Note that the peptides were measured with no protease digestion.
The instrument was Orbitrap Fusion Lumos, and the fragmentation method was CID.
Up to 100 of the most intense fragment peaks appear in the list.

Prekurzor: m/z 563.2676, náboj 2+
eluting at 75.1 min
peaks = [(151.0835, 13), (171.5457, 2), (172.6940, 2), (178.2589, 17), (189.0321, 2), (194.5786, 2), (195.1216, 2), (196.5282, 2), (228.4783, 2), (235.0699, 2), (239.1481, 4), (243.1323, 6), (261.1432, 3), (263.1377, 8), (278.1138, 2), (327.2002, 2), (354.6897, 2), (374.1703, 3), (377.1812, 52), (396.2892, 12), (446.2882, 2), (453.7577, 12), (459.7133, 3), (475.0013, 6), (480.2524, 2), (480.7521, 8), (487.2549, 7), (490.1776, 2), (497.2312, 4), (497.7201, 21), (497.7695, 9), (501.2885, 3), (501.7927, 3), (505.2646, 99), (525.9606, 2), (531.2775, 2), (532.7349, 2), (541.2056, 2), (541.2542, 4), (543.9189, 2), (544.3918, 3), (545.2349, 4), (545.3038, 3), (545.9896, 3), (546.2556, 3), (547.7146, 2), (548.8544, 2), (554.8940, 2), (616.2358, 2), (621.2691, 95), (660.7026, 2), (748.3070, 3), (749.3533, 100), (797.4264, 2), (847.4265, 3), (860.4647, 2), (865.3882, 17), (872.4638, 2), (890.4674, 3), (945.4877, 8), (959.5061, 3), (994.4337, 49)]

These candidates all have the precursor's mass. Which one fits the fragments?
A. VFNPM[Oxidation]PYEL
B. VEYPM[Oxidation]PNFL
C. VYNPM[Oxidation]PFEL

C
b and y ions matched: 3 for A, 1 for B and 8 for C.

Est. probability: 99%
Annotated peaks: y2+ +EL (261.1432); y4+ +PF (505.2646); y6+ +PM[Oxidation] (749.3533); b2+ +VY (263.1377); b3+ +N (377.1812); b5+ +PM[Oxidation] (621.2691); b7+ +PF (865.3882); b8+ +E (994.4337); y2-H2O+ (243.1323); y4-H2O+ (487.2549); internal-YN (278.1138); internal-PFE (374.1703)